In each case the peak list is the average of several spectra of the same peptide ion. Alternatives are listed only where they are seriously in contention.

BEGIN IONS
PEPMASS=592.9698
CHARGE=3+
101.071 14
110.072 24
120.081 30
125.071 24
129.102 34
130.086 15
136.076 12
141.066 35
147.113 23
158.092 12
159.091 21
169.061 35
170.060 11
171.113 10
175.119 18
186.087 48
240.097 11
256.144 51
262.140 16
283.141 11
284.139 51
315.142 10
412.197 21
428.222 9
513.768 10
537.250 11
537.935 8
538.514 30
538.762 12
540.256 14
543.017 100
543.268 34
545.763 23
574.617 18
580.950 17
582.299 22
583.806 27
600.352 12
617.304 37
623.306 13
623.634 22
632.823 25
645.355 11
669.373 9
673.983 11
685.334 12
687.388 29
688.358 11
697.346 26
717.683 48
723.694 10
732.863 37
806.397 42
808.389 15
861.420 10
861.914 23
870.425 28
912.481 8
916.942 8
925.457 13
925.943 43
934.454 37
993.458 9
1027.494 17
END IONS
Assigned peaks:
147.113	y(1)+ +K
262.140	y(2)+ +D
808.389	y(7)+
993.458	y(9)+ +GQ
545.763	y(10)++ +P
600.352	b(5)+
687.388	b(6)+ +S
129.102	y(1)-H2O+
130.086	y(1)-NH3+
537.250	y(10)-NH3++
669.373	b(6)-H2O+
101.071	Q immonium
120.081	F immonium
Rank 1: KPQFVSPGQMGNI[Dioxidation]VDK (90%)
Modified residues: dioxidation on I13; Molecular formula: C77H125N21O25S; Calculated monoisotopic mass: 1775.8876 Da; Share of listed intensity explained: 17%; Protein match: 2-dehydro-3-deoxyphosphooctonate aldolase (kdsA, P0A715); Protein positions: 139-154; Species: Escherichia coli

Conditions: Origin (species): Escherichia coli. These are HCD spectra.